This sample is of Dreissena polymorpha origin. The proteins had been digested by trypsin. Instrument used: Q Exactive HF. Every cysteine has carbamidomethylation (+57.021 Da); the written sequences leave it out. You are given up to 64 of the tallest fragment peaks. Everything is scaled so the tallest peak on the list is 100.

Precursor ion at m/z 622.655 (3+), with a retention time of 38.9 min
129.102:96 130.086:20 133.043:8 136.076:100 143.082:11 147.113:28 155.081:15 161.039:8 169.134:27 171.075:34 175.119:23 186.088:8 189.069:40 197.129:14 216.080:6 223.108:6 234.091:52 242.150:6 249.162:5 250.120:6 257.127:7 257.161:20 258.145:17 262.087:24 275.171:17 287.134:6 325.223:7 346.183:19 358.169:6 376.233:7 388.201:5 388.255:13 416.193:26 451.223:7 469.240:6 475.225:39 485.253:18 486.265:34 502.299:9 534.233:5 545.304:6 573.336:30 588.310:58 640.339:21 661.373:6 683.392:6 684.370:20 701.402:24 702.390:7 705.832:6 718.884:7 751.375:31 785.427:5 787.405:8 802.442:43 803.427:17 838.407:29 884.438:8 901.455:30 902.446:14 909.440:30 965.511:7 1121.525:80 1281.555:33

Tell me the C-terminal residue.
The residue is lysine (K).

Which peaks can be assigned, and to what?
[(129.10, "y_1-H2O"), (130.09, "y_1-NH3"), (136.08, "Imm-Y"), (147.11, "y_1"), (257.16, "y_2-H2O"), (258.15, "y_2-NH3"), (275.17, "y_2"), (287.13, "int(TGQ)"), (358.17, "int(TGQA)"), (388.26, "y_3"), (416.19, "int(PGFN)"), (469.24, "b_5-NH3"), (486.27, "b_5"), (502.30, "y_4"), (573.34, "y_5"), (640.34, "b_7"), (684.37, "y_6-NH3"), (701.40, "y_6"), (787.41, "b_8"), (802.44, "y_7"), (901.46, "b_9"), (965.51, "y_8")]

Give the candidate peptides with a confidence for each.
KTGQAPGFNYTQANIQK - 99%
Another precursor seems to contribute: CTPVKCPDASYIENGR/3 at m/z 622.95, with y_1 175.12, b_2 262.09, y_3 346.18, y_4 475.23, y_5 588.31, y_6 751.38, y_7 838.41, y_8 909.44, y_10 1121.53, y_11 1281.56